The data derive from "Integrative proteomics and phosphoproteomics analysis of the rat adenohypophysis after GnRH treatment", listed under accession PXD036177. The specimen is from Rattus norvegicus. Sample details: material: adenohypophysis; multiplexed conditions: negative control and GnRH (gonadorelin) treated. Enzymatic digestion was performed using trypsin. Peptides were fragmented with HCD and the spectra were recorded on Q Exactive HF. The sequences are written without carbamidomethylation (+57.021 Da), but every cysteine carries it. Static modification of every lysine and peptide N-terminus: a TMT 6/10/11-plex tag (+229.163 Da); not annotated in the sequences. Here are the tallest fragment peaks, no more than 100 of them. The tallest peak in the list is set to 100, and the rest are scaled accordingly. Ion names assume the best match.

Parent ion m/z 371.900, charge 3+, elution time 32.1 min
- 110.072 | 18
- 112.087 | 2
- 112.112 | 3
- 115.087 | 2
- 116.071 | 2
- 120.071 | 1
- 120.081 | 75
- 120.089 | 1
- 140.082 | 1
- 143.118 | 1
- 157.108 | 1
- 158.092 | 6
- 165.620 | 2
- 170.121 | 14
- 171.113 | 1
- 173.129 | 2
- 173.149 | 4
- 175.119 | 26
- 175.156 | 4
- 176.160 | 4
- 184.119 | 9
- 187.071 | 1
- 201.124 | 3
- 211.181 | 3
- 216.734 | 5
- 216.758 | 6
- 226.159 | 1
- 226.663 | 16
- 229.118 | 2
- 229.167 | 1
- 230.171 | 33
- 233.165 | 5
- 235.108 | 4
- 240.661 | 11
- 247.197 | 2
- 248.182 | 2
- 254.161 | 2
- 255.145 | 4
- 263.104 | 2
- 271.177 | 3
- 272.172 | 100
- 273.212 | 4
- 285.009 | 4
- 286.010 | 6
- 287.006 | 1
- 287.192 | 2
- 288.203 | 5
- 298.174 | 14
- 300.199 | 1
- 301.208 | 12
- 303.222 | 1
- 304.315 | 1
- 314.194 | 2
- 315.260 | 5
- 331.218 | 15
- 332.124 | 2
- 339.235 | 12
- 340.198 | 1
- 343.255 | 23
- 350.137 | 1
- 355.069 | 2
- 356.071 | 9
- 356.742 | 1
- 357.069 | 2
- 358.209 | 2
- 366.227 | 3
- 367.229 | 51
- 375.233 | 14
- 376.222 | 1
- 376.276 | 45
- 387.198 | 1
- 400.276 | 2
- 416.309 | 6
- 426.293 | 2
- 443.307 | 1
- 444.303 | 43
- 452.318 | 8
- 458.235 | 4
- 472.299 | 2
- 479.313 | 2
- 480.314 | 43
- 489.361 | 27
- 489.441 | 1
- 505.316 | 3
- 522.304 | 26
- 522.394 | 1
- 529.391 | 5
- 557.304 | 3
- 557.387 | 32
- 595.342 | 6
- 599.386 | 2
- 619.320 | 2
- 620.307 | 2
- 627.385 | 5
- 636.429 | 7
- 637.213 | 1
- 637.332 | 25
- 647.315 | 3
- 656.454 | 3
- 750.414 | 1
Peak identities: 175.119 -> y1+ +R | 272.172 -> y2+ +P | 387.198 -> y3+ +D | 458.235 -> y4+ +A | 557.304 -> y5+ +V | 331.218 -> b1+ +T | 444.303 -> b2+ +L | 557.387 -> b3+ +L | 656.454 -> b4+ +V | 157.108 -> y1-H2O+ | 158.092 -> y1-NH3+ | 254.161 -> y2-H2O+ | 255.145 -> y2-NH3+ | 426.293 -> b2-H2O+ | 303.222 -> a1+ | 416.309 -> a2+ | 529.391 -> a3+ | 366.227 -> precursor-NH3+++ | 112.087 -> imm. R-NH3 | 230.171 -> tag ion
Putative peptide: TLLVADPR, 0.99
Mods: only the fixed ones
Chemical formula: C47[13C]4H89N12[15N]O14
Calculated monoisotopic mass: 1112.6756 Da
Backbone bonds with an ion: 7 of 7
Precursor neutral mass: 1112.678 Da